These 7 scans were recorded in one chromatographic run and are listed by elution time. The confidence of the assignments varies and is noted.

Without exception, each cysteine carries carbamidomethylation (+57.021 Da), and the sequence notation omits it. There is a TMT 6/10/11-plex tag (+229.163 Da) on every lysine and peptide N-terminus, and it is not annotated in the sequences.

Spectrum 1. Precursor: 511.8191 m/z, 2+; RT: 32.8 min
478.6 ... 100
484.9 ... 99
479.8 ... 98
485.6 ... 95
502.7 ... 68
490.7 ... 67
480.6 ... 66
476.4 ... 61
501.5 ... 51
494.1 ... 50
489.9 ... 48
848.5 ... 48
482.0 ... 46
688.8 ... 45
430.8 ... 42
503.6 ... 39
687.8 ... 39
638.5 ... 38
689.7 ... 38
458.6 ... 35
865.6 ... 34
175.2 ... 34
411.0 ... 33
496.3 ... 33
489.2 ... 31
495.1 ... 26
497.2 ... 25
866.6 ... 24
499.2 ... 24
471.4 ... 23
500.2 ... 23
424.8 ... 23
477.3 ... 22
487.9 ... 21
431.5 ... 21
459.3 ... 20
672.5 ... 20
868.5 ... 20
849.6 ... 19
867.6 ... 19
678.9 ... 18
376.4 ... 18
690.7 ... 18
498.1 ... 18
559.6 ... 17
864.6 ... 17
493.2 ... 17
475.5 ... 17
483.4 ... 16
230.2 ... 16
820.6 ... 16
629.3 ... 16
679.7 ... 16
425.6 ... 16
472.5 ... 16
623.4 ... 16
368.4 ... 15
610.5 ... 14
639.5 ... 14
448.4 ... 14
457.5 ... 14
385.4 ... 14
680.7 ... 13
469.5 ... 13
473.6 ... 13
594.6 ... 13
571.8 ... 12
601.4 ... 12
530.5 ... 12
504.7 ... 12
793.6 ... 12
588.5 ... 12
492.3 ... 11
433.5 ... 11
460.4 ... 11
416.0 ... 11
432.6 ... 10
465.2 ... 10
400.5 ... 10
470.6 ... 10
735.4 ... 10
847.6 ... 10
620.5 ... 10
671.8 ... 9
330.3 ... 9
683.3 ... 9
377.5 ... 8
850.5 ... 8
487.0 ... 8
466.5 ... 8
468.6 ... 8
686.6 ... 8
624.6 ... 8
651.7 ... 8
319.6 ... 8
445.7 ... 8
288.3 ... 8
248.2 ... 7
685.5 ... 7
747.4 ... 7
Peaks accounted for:
y1+ +R: 175.2
y2+ +I: 288.3
y3+ +P: 385.4
y5+ +TH: 623.4
b2+ +GL: 400.5
b3+ +T: 501.5
b4+ +H: 638.5
b5+ +P: 735.4
b6+ +I: 848.5
b3-H2O+: 483.4
b4-H2O+: 620.5
parent-H2O++: 502.7
y5+ isotope: 624.6
b4+ isotope: 639.5
b6+ isotope: 849.6
Proposed peptides:
- GLTHPIR - 40%

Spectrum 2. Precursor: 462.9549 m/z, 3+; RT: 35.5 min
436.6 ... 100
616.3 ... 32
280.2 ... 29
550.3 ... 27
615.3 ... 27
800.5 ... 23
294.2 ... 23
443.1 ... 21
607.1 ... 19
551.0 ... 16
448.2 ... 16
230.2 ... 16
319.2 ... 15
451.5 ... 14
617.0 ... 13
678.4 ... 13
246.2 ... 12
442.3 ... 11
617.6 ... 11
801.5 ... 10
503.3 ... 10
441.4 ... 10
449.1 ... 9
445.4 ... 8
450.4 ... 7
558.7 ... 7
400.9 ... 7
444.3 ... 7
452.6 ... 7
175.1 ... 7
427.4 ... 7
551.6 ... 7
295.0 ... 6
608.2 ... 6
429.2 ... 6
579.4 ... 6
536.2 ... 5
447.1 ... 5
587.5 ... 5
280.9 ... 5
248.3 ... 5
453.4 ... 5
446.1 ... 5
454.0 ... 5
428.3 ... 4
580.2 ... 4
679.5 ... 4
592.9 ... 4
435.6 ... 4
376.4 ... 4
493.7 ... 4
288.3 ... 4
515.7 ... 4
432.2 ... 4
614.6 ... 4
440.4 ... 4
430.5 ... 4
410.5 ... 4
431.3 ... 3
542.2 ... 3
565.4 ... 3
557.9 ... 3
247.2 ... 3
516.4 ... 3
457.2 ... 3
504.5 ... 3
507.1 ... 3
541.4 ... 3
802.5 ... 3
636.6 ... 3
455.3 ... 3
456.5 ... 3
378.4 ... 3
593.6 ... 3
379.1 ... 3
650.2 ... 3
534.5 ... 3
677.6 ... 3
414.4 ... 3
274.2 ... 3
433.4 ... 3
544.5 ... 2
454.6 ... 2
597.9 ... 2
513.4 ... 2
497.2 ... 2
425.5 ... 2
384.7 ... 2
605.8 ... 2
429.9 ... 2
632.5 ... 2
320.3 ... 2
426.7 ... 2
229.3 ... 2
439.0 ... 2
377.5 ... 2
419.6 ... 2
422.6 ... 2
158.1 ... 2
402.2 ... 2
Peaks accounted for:
y1+ +R: 175.1
y2+ +L: 288.3
y3+ +N: 402.2
y4+ +T: 503.3
y7+ +PAE: 800.5
b1+ +K: 587.5
b1++: 294.2
b4++ +PAE: 443.1
b6++ +TN: 550.3
b7++ +L: 607.1
y5-NH3+: 615.3
y4+ isotope: 504.5
y7+ isotope: 801.5
Proposed peptides:
- KPAETNLR - 80%

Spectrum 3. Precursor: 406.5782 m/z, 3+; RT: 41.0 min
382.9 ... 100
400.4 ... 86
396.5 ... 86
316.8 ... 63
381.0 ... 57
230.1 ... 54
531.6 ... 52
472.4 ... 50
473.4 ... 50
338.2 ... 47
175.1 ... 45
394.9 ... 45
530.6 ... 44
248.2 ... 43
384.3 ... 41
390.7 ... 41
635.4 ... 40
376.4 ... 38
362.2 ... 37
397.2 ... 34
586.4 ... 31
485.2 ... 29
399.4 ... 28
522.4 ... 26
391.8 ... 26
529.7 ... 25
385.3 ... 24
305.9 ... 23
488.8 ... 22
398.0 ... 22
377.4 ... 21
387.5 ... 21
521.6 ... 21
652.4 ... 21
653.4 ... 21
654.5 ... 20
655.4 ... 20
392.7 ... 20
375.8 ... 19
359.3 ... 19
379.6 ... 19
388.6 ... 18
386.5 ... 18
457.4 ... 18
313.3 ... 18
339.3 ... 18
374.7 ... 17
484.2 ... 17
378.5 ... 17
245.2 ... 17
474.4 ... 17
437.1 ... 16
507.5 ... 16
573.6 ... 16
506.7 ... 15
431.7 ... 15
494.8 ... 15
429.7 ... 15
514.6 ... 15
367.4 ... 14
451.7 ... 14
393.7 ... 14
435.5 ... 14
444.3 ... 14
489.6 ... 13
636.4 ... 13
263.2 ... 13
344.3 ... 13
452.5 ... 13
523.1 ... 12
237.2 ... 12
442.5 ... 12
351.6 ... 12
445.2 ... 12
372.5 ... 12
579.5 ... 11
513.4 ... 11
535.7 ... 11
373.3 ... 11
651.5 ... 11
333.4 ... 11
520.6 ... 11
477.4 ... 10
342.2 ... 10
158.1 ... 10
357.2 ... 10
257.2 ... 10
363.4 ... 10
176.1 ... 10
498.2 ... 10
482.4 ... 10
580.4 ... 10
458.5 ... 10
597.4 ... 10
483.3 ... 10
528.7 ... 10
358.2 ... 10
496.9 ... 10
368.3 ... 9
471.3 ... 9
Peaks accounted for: none
Proposed peptides: not identified

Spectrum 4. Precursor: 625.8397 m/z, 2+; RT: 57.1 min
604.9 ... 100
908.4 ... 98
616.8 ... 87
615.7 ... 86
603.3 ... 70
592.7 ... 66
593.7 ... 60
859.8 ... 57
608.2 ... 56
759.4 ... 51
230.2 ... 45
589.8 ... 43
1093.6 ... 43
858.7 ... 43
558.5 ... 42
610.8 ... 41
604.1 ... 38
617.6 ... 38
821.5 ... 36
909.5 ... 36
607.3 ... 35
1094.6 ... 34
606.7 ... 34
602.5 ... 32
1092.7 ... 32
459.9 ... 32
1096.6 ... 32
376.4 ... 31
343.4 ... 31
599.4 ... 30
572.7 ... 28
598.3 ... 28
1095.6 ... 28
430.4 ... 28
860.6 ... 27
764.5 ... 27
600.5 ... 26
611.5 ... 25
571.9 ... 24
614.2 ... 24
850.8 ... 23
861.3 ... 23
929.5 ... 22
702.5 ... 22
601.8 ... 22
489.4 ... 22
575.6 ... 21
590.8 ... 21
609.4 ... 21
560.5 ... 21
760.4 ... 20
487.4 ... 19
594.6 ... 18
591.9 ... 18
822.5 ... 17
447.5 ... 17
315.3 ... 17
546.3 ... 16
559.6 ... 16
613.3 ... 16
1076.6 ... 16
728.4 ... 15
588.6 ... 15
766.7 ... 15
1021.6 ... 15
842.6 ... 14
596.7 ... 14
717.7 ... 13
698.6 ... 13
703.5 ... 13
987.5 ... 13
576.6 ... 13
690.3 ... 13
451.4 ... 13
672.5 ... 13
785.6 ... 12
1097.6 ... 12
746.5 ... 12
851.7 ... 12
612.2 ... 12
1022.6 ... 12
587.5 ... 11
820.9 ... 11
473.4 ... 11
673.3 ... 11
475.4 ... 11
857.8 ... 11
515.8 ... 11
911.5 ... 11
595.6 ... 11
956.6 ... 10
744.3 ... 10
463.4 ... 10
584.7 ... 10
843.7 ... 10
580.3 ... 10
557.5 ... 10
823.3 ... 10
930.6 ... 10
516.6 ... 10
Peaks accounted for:
y8+: 764.5
y9+ +G: 821.5
y10+ +S: 908.4
b1+ +L: 343.4
b2+ +S: 430.4
b3+ +G: 487.4
b6+ +PGG: 698.6
b7+ +S: 785.6
b8+ +G: 842.6
b9+ +S: 929.5
b10+ +F: 1076.6
b9-H2O+: 911.5
a1+: 315.3
parent-H2O++: 616.8
y9+ isotope: 822.5
b8+ isotope: 843.7
y10+ isotope: 909.5
b9+ isotope: 930.6
Proposed peptides:
- LSGPGGSGSFR - 98%
Chemical formula: C51[13C]4H88N15[15N]O17
Theoretical neutral mass: 1249.6618 Da
Precursor mass error: +2.4 ppm
From protein: Alpha-internexin (Ina, P46660)

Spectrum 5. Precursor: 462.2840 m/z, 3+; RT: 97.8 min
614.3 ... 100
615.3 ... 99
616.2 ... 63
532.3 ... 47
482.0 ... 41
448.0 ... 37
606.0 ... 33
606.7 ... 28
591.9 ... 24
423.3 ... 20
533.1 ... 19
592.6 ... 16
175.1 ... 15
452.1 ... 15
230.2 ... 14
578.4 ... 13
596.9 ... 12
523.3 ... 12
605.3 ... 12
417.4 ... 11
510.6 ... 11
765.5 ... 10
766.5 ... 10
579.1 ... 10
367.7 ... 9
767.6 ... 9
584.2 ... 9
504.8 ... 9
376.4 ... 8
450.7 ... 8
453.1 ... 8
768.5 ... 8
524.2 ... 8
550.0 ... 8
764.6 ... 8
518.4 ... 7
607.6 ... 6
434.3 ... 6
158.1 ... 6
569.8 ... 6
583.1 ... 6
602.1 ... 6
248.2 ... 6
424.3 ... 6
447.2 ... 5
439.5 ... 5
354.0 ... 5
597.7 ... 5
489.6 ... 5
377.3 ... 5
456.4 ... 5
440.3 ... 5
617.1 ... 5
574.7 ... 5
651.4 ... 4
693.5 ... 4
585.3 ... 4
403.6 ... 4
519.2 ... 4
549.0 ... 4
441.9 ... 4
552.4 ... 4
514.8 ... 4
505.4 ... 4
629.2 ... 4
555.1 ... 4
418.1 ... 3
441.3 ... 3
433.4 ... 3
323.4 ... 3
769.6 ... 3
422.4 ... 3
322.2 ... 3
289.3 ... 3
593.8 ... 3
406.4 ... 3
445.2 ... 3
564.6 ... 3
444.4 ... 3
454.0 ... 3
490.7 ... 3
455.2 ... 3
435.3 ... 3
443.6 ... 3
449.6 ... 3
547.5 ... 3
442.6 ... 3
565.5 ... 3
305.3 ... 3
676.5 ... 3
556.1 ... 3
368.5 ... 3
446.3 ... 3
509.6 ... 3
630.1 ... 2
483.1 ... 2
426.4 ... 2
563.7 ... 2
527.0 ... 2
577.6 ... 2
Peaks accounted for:
y1+ +R: 175.1
y2+ +F: 322.2
y3+ +T: 423.3
y4+ +E: 552.4
y5+ +V: 651.4
y6++ +K: 504.8
b2++ +FK: 367.7
b3++ +V: 417.4
b4++ +E: 482.0
b5++ +T: 532.3
b6++ +F: 606.0
b5-H2O++: 523.3
b6-H2O++: 596.9
y3+ isotope: 424.3
Proposed peptides:
- FKVETFR - 90%
Chemical formula: C60[13C]8H107N13[15N]2O15
Theoretical neutral mass: 1383.8280 Da
Precursor mass error: +1.6 ppm
From protein: Phosphatidylethanolamine-binding protein 1 (Pebp1, P70296)

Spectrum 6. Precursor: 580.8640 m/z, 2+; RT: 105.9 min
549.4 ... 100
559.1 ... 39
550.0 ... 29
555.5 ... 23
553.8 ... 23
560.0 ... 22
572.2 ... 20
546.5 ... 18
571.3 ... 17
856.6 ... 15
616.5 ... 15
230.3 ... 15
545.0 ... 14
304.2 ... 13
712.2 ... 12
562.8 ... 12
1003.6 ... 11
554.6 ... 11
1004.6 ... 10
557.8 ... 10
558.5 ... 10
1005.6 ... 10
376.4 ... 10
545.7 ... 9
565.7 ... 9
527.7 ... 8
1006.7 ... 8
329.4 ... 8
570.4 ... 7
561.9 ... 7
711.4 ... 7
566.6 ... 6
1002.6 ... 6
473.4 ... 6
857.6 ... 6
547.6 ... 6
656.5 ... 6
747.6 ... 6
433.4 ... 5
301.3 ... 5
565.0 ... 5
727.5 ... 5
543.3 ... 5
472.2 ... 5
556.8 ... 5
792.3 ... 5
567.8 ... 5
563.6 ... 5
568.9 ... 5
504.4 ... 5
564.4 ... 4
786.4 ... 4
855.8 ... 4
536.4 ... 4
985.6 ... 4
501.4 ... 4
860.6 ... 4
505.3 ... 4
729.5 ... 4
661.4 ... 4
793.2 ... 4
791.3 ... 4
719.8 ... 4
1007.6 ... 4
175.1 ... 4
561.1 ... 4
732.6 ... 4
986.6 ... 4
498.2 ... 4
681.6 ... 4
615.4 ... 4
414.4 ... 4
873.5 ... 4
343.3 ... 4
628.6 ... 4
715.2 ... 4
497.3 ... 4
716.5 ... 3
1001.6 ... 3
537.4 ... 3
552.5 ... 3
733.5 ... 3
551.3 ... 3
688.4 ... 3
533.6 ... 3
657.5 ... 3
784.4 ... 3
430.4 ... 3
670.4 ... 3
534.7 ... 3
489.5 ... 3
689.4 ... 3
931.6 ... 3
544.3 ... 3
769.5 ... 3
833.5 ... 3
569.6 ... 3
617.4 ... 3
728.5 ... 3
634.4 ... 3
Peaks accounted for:
y1+ +R: 175.1
y6+: 634.4
y8+ +LL: 860.6
b1+ +A: 301.3
b4+ +LLT: 628.6
b6+ +TG: 786.4
b7+ +S: 873.5
b5-H2O+: 711.4
Proposed peptides:
- ALLTTGSLR - 90%
Chemical formula: C48[13C]4H94N13[15N]O15
Theoretical neutral mass: 1159.7128 Da
Precursor mass error: +0.6 ppm
From protein: Synaptojanin-1 (Synj1, Q8CHC4)

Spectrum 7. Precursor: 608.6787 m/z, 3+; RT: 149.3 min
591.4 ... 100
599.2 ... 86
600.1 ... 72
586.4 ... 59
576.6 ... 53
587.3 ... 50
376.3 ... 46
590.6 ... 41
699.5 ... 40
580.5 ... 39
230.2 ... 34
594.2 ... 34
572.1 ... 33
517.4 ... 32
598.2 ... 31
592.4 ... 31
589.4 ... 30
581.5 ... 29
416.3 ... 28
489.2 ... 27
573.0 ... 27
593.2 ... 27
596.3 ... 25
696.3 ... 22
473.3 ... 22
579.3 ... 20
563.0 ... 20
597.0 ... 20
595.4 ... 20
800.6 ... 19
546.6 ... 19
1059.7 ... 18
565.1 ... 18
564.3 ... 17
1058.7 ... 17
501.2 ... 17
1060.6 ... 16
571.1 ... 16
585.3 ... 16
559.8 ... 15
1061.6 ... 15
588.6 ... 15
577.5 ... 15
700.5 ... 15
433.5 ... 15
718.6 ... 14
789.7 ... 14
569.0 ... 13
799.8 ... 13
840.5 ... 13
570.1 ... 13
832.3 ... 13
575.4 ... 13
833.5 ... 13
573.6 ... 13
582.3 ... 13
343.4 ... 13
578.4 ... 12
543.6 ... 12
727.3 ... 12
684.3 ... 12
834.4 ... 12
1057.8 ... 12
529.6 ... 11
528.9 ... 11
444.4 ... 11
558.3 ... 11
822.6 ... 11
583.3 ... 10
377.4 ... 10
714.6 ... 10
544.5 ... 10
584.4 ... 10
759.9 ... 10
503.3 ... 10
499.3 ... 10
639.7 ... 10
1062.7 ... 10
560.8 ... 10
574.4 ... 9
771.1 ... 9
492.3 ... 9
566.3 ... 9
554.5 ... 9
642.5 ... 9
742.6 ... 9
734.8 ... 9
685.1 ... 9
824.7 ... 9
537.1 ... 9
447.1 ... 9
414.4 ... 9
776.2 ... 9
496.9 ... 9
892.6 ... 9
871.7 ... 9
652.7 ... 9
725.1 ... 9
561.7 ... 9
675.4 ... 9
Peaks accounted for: none
Proposed peptides: no reliable match

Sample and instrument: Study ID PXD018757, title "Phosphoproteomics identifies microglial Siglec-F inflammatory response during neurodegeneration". The material is from Mus musculus. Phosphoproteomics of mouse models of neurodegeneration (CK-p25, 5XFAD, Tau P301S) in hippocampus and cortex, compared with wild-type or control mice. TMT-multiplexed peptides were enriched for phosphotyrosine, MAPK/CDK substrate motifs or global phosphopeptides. Sample conditions: method: TMT labelled, phosphopeptide enrichment, LC-MS/MS. The sample was digested using trypsin. Which fragmentation method? CID. Fragment tolerance: 0.5 m/z.